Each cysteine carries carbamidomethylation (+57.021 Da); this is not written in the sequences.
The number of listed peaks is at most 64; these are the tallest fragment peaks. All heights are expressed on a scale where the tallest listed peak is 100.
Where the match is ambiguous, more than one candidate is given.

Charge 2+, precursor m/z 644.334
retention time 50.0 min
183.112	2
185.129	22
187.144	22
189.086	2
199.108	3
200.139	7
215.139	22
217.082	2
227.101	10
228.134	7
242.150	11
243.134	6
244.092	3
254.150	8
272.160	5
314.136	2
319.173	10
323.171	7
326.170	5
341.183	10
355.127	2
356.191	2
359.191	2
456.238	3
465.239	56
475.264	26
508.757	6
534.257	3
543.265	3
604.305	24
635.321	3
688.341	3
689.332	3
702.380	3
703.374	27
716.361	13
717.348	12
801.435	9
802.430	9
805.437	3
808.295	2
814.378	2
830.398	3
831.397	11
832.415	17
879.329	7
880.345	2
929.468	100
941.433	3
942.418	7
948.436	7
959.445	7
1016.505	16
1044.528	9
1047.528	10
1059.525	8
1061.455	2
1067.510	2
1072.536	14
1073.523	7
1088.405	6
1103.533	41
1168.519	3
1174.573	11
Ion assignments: 319.173 [y3+], 475.264 [y5+], 604.305 [y6+], 703.374 [y7+], 832.415 [y8+], 929.468 [y9+], 465.239 [y9++], 1016.505 [y10+], 508.757 [y10++], 1103.533 [y11+], 1174.573 [y12+], 185.129 [b2+], 272.160 [b3+], 359.191 [b4+], 543.265 [y11-H2O++], 254.150 [b3-H2O+], 341.183 [b4-H2O+], 635.321 [precursor-H2O++], 199.108 [internal-PE-CO], 227.101 [internal-PE], 314.136 [internal-SPE], 326.170 [internal-PEV]
Putative IDs:
* LASSPEVEGVSGR: 0.99
Monoisotopic mass: 1286.6466 Da
Share of listed intensity explained: 60%
Bond coverage: 9 of 12
From protein: Retinol dehydrogenase 14 (RDH14, Q9HBH5)
Taxon: Homo sapiens

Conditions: Taxon: Homo sapiens. Sample details: run type: fraction series; material: cell lysate tryptic digest; method: 2D SCX-RP UHPLC-MS/MS, long gradients; fraction: SCX 10 mM salt step. Dissociation method: HCD.